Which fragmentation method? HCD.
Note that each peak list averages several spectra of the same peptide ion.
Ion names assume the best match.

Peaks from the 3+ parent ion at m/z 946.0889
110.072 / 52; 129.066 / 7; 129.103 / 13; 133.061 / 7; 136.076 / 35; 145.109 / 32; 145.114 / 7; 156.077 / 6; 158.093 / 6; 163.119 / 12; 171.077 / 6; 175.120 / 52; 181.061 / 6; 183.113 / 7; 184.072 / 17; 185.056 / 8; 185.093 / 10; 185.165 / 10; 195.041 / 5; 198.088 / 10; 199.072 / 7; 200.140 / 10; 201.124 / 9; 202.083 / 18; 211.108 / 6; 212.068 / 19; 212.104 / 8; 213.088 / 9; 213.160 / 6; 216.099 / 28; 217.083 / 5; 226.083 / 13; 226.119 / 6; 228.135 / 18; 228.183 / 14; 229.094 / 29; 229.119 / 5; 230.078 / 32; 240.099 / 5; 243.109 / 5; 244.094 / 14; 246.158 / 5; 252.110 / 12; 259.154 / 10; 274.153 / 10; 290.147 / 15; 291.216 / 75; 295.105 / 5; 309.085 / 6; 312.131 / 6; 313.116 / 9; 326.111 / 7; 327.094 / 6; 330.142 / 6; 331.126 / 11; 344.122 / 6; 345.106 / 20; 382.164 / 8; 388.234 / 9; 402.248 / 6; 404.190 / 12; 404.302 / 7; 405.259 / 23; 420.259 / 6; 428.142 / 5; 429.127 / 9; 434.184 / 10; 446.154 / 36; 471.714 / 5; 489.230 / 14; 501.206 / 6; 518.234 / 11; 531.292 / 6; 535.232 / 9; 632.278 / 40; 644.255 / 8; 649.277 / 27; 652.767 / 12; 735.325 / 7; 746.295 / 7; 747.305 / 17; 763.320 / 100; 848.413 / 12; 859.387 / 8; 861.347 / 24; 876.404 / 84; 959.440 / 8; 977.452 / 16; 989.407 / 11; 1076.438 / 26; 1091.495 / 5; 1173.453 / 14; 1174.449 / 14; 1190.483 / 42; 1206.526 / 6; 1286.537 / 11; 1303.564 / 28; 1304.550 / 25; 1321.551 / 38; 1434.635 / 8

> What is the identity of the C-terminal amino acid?
That is arginine (R).

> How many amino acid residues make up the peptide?
A total of 23 residues.

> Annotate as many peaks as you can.
175.120 -> y1 +R, 290.147 -> y2 +D, 404.190 -> y3 +N, 518.234 -> y4 +N, 632.278 -> y5 +N, 747.305 -> y6 +D, 861.347 -> y7 +N, 989.407 -> y8 +Q, 1076.438 -> y9 +S, 1190.483 -> y10 +N, 1303.564 -> y11 +I, 274.153 -> b1 +[iTRAQ4plex]-E, 434.184 -> b2 +C[Carbamidomethyl], 535.232 -> b3 +T, 649.277 -> b4 +N, 763.320 -> b5 +N, 876.404 -> b6 +I, 977.452 -> b7 +T, 1091.495 -> b8 +N, 1206.526 -> b9 +D, 1321.551 -> b10 +D, 1434.635 -> b11 +I, 158.093 -> y1-NH3, 501.206 -> y4-NH3, 1173.453 -> y10-NH3, 1286.537 -> y11-NH3, 746.295 -> b5-NH3, 959.440 -> b7-H2O, 246.158 -> a1, 735.325 -> a5, 848.413 -> a6, 184.072 -> NS-H2O internal, 185.165 -> IV-CO internal, 198.088 -> TN-H2O internal, 200.140 -> NI-CO internal, 201.124 -> DI-CO internal, 202.083 -> NS internal, 213.160 -> IV internal, 216.099 -> TN internal, 228.135 -> NI internal, 229.094 -> NN internal, 229.119 -> DI internal, 230.078 -> ND internal, 243.109 -> QN internal, 312.131 -> TNN-H2O internal, 313.116 -> TND-H2O internal, 330.142 -> TNN internal, 331.126 -> TND internal, 344.122 -> NDN internal, 345.106 -> NDD internal, 446.154 -> TNDD internal, 145.109 -> cleaved tag, 1174.449 -> y10-NH3 iso1, 1304.550 -> y11 iso1

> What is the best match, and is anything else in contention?
1. [iTRAQ4plex]-EC[Carbamidomethyl]TNNITNDDIVINSQNDNNNDR (confidence 0.99)

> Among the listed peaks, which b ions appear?
b1, b2, b3, b4, b5, b6, b7, b8, b9, b10 and b11.

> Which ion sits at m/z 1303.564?
The ion at m/z 1303.564 is y11, corresponding to the last 11 residues (INSQNDNNNDR), charge 1+.

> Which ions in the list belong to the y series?
y1, y2, y3, y4, y5, y6, y7, y8, y9, y10 and y11.